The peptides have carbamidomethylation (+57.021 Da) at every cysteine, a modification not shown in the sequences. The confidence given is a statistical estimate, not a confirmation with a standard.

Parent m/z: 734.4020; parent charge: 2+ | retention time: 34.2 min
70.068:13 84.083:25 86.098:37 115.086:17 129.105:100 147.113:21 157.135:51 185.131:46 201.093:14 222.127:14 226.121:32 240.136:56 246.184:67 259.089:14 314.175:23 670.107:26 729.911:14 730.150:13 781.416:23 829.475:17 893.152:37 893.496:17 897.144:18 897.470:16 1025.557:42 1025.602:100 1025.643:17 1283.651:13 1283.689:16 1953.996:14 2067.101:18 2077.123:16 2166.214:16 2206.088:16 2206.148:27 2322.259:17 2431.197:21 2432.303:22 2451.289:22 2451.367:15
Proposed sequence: AIEEPVNAIVDAVK
Match probability: 0.90
Modifications: none
Chemical formula: C65H110N16O22
Monoisotopic mass: 1466.7981 Da
Mass error: -5.9 ppm
Explained intensity: 35%
Bonds covered: 6 of 13
Taxon: Streptomyces globisporus
Ions assigned:
70.068 13 immonium P
84.083 25 ?
86.098 37 immonium L/I
115.086 17 ?
129.105 100 ?
147.113 21 y1
157.135 51 a2
185.131 46 b2
201.093 14 ?
222.127 14 ?
226.121 32 ?
240.136 56 ?
246.184 67 y2
259.089 14 ?
314.175 23 b3
670.107 26 ?
729.911 14 ?
730.150 13 ?
781.416 23 ?
829.475 17 y8
893.152 37 ?
893.496 17 ?
897.144 18 ?
897.470 16 ?
1025.557 42 ?
1025.602 100 y10
1025.643 17 ?
1283.651 13 ?
1283.689 16 y12
1953.996 14 ?
2067.101 18 ?
2077.123 16 ?
2166.214 16 ?
2206.088 16 ?
2206.148 27 ?
2322.259 17 ?
2431.197 21 ?
2432.303 22 ?
2451.289 22 ?
2451.367 15 ?

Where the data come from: Organism(s): Streptomyces globisporus. Mycelium sonicated in ammonium bicarbonate, TCA/acetone precipitation, DTT reduction, iodoacetamide alkylation, trypsin/LysC digestion; microflow C18 LC (90 min gradient) on a TripleTOF 5600, positive ESI, data-dependent acquisition. Recorded for this sample: material: mycelium; setting: rhizosphere isolate of wild medicinal plants; medium: ISP-4 broth; time: 3 days growth; extract: intracellular proteins, tryptic digest. The peptides result from digestion with trypsin. Instrument for these spectra: TripleTOF 5600.